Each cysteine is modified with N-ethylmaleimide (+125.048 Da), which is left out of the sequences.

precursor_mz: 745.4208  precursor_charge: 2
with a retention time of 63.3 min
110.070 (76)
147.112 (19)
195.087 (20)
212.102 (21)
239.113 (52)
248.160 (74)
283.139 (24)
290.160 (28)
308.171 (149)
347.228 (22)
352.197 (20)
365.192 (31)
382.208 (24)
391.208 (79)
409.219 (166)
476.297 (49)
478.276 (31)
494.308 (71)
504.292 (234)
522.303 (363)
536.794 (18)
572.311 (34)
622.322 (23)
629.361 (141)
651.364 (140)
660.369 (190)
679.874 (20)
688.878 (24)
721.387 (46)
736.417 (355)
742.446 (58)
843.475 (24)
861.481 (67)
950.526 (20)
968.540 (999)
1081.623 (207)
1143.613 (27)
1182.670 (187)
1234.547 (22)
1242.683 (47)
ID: LGHTLPELPNAVTK
Match probability: 99%
Other contenders: none found
Formula: C67H112N18O20 | Theoretical neutral mass: 1488.8300 Da | Precursor mass error: -2.0 ppm | Order not fixed by the main ion series: P6-E7, P9-N10
Annotation:
y9	968.540
b5	522.303
prec-H2O++	736.417
b5-H2O	504.292
y10	1081.623
y12++	660.369
y11	1182.670
b4	409.219
b3	308.171
y6	629.361
y12-H2O++	651.364
b4-H2O	391.208
immonium H	110.070
y2	248.160
a5	494.308
b8	861.481
y7	742.446
HT internal	239.113
b12	1242.683
b11++	572.311
b3-H2O	290.160
b11	1143.613
b8-H2O	843.475
PNA internal	283.139
y13++	688.878
PNAV internal	382.208
PELPNA internal	622.322
y3	347.228
PN internal	212.102
GH internal	195.087
y13-H2O++	679.874
HTL internal	352.197
y9-H2O	950.526
y1	147.112
b10++	536.794

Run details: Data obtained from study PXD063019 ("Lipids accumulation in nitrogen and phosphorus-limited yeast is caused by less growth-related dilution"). Organisms in this study: Yarrowia lipolytica and Rhodotorula toruloides. Sample details: strain: IFO0880; material: cells; method: label-free data-dependent acquisition, Orbitrap Fusion Lumos. The proteins had been digested by trypsin. Which fragmentation method? HCD.